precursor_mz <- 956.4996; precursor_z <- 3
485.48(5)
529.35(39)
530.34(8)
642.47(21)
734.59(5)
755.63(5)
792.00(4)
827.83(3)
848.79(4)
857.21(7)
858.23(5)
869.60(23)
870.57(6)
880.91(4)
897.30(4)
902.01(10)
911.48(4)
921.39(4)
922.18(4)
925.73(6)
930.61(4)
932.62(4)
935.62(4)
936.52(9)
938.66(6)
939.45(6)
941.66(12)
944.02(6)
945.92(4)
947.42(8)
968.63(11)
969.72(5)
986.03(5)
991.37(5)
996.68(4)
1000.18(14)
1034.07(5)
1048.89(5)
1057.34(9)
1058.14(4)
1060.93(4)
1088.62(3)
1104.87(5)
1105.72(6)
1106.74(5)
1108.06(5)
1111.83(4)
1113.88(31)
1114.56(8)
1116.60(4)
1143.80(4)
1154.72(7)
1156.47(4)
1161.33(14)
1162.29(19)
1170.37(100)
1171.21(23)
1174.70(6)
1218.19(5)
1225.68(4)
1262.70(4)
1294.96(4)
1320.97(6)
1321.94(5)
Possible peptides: {"DRYPVGDNAQIQGIDAWVNILPSGIR": "90%"}
Modified residues: none; Formula: C127H199N37O39; Calculated monoisotopic mass: 2866.4726 Da; Bonds covered: 8 of 25; Residues the ladder does not order: D1-Q10, I11-D15, P22-R26
Annotation:
485.48(5) = unassigned
529.35(39) = y(5)
530.34(8) = y(5) isotope
642.47(21) = y(6)
734.59(5) = unassigned
755.63(5) = unassigned
792.00(4) = unassigned
827.83(3) = unassigned
848.79(4) = unassigned
857.21(7) = unassigned
858.23(5) = unassigned
869.60(23) = y(8)
870.57(6) = y(8) isotope
880.91(4) = unassigned
897.30(4) = unassigned
902.01(10) = unassigned
911.48(4) = unassigned
921.39(4) = unassigned
922.18(4) = unassigned
925.73(6) = unassigned
930.61(4) = unassigned
932.62(4) = unassigned
935.62(4) = unassigned
936.52(9) = unassigned
938.66(6) = unassigned
939.45(6) = unassigned
941.66(12) = b(17)-18^2+
944.02(6) = unassigned
945.92(4) = unassigned
947.42(8) = unassigned
968.63(11) = y(9)
969.72(5) = y(9) isotope
986.03(5) = unassigned
991.37(5) = unassigned
996.68(4) = unassigned
1000.18(14) = b(18)^2+
1034.07(5) = unassigned
1048.89(5) = unassigned
1057.34(9) = b(19)^2+
1058.14(4) = unassigned
1060.93(4) = unassigned
1088.62(3) = unassigned
1104.87(5) = unassigned
1105.72(6) = unassigned
1106.74(5) = unassigned
1108.06(5) = unassigned
1111.83(4) = unassigned
1113.88(31) = b(20)^2+
1114.56(8) = unassigned
1116.60(4) = b(10)
1143.80(4) = unassigned
1154.72(7) = y(10)
1156.47(4) = unassigned
1161.33(14) = b(21)-18^2+
1162.29(19) = unassigned
1170.37(100) = b(21)^2+
1171.21(23) = unassigned
1174.70(6) = unassigned
1218.19(5) = unassigned
1225.68(4) = y(11)
1262.70(4) = unassigned
1294.96(4) = unassigned
1320.97(6) = unassigned
1321.94(5) = unassigned

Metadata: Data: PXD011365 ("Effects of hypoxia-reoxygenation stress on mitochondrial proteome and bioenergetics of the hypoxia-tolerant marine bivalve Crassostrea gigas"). The sample material stems from Magallana gigas. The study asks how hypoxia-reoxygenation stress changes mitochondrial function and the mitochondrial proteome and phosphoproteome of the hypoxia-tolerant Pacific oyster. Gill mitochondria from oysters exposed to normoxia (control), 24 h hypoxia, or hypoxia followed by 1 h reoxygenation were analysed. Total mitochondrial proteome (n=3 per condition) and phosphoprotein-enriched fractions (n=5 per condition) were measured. Recorded for this sample: material: gill mitochondria; extract: phosphoprotein-enriched mitochondrial proteins. Peptides were produced with trypsin as the protease. Low-resolution MS/MS; allow 0.5 m/z on fragment masses.